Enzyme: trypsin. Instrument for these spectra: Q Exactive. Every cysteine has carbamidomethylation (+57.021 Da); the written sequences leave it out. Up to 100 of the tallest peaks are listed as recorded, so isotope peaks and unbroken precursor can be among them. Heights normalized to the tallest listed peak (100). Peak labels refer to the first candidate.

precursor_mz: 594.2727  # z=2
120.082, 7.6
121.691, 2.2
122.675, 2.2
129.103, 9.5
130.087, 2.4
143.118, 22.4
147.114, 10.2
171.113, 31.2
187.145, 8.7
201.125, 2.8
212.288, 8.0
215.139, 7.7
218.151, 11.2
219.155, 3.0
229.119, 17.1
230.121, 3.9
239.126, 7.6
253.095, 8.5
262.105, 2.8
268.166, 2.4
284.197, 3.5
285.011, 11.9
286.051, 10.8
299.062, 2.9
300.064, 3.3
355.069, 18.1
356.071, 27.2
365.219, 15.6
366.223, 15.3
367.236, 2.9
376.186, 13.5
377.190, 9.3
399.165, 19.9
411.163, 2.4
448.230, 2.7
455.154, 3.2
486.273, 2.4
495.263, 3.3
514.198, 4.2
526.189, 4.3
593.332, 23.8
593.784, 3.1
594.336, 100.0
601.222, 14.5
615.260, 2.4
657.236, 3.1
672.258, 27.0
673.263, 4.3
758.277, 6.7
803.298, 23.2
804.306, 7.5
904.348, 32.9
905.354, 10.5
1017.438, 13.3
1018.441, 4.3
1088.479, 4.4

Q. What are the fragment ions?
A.
- y2+ +DQ, 262.105
- y3+ +H, 399.165
- y4+ +D, 514.198
- y5+ +S, 601.222
- y6+ +A, 672.258
- y7+ +M, 803.298
- y8+ +T, 904.348
- y9+ +L, 1017.438
- y10+ +A, 1088.479
- b2+ +VA, 171.113
- b3+ +L, 284.197
- b4-H2O+, 367.236
- a2+, 143.118
- int. LT-CO, 187.145
- int. LT, 215.139
- int. DH, 253.095
- int. ASDH, 411.163
- int. SDHD, 455.154
- y6+ 13C, 673.263
- y7+ 13C, 804.306
- y8+ 13C, 905.354
- y9+ 13C, 1018.441

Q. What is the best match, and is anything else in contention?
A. VALTMASDHDQ
Match probability: 0.99